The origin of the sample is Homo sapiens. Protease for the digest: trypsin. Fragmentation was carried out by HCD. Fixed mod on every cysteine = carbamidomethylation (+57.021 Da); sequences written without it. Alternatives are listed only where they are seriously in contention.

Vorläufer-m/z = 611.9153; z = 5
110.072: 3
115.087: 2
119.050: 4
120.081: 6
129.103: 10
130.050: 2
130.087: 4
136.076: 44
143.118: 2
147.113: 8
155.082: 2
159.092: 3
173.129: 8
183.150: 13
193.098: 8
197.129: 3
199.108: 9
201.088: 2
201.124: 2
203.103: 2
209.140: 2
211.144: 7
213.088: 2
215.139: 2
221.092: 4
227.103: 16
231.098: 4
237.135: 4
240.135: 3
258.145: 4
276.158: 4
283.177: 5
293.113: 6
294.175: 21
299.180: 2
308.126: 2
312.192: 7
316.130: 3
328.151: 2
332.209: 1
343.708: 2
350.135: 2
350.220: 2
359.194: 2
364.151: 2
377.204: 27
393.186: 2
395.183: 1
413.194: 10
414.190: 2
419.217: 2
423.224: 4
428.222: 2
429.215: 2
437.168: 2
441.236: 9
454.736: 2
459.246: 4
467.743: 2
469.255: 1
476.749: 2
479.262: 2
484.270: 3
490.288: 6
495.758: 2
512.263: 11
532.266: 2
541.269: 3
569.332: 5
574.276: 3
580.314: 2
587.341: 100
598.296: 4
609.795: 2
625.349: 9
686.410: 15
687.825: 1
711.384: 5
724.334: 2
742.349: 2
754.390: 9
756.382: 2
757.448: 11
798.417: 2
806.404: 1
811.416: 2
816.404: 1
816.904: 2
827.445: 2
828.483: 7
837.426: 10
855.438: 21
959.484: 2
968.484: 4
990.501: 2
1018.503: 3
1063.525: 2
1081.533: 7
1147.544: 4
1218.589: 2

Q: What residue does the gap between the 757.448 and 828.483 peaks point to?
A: Observed difference: 71.035. Matching residue: alanine (A). Residue mass: 71.037.

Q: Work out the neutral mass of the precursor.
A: M = (m/z − 1.00728) × 5 = 3054.540 Da.

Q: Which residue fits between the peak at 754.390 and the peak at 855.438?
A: The peaks are 101.048 apart, matching threonine (T) with residue mass 101.048.

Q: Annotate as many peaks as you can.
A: 147.11 -> y1 +K; 276.16 -> y2 +E; 377.20 -> y3 +T; 490.29 -> y4 +I; 587.34 -> y5 +P; 294.18 -> y5++; 686.41 -> y6 +V; 343.71 -> y6++; 757.45 -> y7 +A; 828.48 -> y8 +A; 479.26 -> y9++ +E; 413.19 -> b3 +FQH; 512.26 -> b4 +V; 625.35 -> b5 +I; 754.39 -> b6 +E; 855.44 -> b7 +T; 428.22 -> b7++; 476.75 -> b8++ +P; 1081.53 -> b9 +E; 541.27 -> b9++; 968.48 -> b17++; 129.10 -> y1-H2O; 130.09 -> y1-NH3; 258.15 -> y2-H2O; 359.19 -> y3-H2O; 237.14 -> y4-NH3++; 569.33 -> y5-H2O; 395.18 -> b3-H2O; 837.43 -> b7-H2O; 419.22 -> b7-H2O++; 467.74 -> b8-H2O++; 1063.53 -> b9-H2O; 532.27 -> b9-H2O++; 1218.59 -> b11-NH3; 609.80 -> b11-NH3++; 959.48 -> b17-H2O++; 484.27 -> a4; 827.45 -> a7; 155.08 -> int(PG); 173.13 -> int(LS-CO); 183.15 -> int(PI-CO); 193.10 -> int(GY-CO); 197.13 -> int(VP); 199.11 -> int(TP); 201.09 -> int(EA); 201.12 -> int(LS); 203.10 -> int(ET-CO); 211.14 -> int(PI); 213.09 -> int(ET-H2O); 215.14 -> int(IT); 221.09 -> int(GY); 227.10 -> int(PE); 231.10 -> int(ET); 283.18 -> int(PGK); 293.11 -> int(YE); 308.13 -> int(SGY); 312.19 -> int(PIT); 316.13 -> int(WE); 328.15 -> int(ETP); 350.14 -> int(GYE); 350.22 -> int(HVI); 364.15 -> int(YEA); 429.22 -> int(WEL); 437.17 -> int(SGYE); 441.24 -> int(IETP); 469.26 -> int(PGKW); 598.30 -> int(PGKWE); 711.38 -> int(PGKWEL); 110.07 -> imm H; 120.08 -> imm F; 136.08 -> imm Y; 159.09 -> imm W

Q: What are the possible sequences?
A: FQHVIETPEPGKWELSGYEAAVPITEK
Estimated confidence: 99%

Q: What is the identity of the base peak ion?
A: At m/z 587.341: y5, corresponding to the last 5 residues (PITEK), charge 1+.